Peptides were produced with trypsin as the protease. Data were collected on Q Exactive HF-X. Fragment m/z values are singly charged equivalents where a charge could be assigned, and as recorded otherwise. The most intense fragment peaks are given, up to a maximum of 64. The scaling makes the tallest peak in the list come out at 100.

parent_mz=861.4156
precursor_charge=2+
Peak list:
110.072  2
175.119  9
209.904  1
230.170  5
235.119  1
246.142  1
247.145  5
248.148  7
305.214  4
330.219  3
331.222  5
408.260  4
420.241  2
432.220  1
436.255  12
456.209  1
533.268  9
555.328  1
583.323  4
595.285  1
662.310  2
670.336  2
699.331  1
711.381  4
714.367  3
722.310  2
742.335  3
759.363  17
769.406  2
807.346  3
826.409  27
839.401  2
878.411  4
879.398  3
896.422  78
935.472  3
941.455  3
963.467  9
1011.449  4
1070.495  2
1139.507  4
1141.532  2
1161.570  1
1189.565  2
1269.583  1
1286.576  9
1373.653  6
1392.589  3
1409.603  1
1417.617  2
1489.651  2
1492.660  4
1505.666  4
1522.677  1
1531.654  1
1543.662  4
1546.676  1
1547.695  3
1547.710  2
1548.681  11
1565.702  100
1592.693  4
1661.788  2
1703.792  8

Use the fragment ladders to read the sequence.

The precursor at m/z 861.4156 with charge 2+ has a neutral mass of 1720.817 Da.

Series: y; read from: C-terminus; start: water plus a proton (19.018):
y1 175.119: +156.101 = R
y3 432.220: +257.101 = a gap that could be A + W, or C(+57.02) + P, or E + Q
y4 533.268: +101.048 = T
y5 662.310: +129.042 = E
y6 759.363: +97.053 = P
y7 896.422: +137.059 = H
y8 1011.449: +115.027 = perhaps D
y9 1139.507: +128.058 = Q
y10 1286.576: +147.069 = F
Final y -> MH+: 435.25 = M with the terminal +304.21

b-ion ladder, read starting at the N-terminus, from a single proton (1.007):
b1 436.255: +435.248 = M with the terminal +304.21
b2 583.323: +147.068 = F
b3 711.381: +128.058 = Q
b4 826.409: +115.028 = perhaps D
b5 963.467: +137.058 = H
b7 1189.565: +226.098 = a gap that could be E + P
b(n) 1547.710: +358.145 = a gap that this step does not resolve
Interval from the last b ion to the full peptide (MH+ less H2O): 156.10 = R

These singly charged ions give only part of the sequence: [TMTpro]-MFQ(115.028 Da)HPET(257.101 Da)R.

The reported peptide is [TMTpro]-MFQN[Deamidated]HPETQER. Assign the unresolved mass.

115.028: N[Deamidated], 115.027 by calculation
257.101: QE, 257.101 by calculation
Total: 1720.816 Da calculated, 1720.817 Da from the precursor.

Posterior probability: 0.99
Ion assignments: 110.072 (Imm-H), 175.119 (y(1)), 235.119 (int. HP), 305.214 (cleaved tag), 408.260 (a(1)), 432.220 (y(3)), 436.255 (b(1)), 456.209 (int. PETQ), 533.268 (y(4)), 555.328 (a(2)), 583.323 (b(2)), 595.285 (b(7)(2+)), 662.310 (y(5)), 711.381 (b(3)), 742.335 (y(6)-NH3), 759.363 (y(6)), 826.409 (b(4)), 878.411 (y(7)-H2O), 879.398 (y(7)-NH3), 896.422 (y(7)), 935.472 (a(5)), 963.467 (b(5)), 1011.449 (y(8)), 1139.507 (y(9)), 1161.570 (a(7)), 1189.565 (b(7)), 1286.576 (y(10)), 1547.710 (b(10))